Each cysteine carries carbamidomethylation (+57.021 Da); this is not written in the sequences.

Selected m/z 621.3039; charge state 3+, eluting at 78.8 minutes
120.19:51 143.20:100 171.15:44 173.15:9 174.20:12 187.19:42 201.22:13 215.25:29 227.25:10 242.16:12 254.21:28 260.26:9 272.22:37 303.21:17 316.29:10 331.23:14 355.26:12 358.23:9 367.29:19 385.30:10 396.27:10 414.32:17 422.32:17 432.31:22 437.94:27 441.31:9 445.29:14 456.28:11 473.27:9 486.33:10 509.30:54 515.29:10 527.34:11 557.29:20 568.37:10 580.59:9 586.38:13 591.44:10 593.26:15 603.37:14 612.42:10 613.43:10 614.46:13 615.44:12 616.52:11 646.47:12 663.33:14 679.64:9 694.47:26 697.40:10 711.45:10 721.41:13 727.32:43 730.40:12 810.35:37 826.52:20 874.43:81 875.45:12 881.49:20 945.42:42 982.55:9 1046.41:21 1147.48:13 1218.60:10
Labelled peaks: [(422.32, "y4"), (509.30, "y5"), (727.32, "y6"), (874.43, "y7"), (437.94, "y7^2+"), (945.42, "y8"), (473.27, "y8^2+"), (1046.41, "y9"), (1147.48, "y10"), (1218.60, "y11"), (171.15, "b2"), (272.22, "b3"), (385.30, "b4"), (486.33, "b5"), (568.37, "b12^2+"), (254.21, "b3-H2O"), (367.29, "b4-H2O"), (697.40, "b8-H2O"), (143.20, "a2"), (120.19, "imm F"), (875.45, "y7 13C")]
Suggested sequence: GITITSAATTAFW(+31.99)SGM(+15.99)AK - 90%
Chemical formula: C81H128N20O28S; Calculated mass: 1860.8928 Da; Precursor error: -1.6 ppm; Explained intensity: 51%; Neutral mass: 1860.890 Da; Residues whose order the peaks leave open: G1-I2, S6-A7, G15-K18

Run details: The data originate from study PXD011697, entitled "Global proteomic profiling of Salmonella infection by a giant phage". Sample conditions: organism: Salmonella enterica serovar Typhimurium; material: cells; medium: M9CA medium with glucose. Digestion of the proteins employed trypsin. The instrument used was Orbitrap Fusion Lumos. The fragment scans are low resolution (about ±0.5 m/z).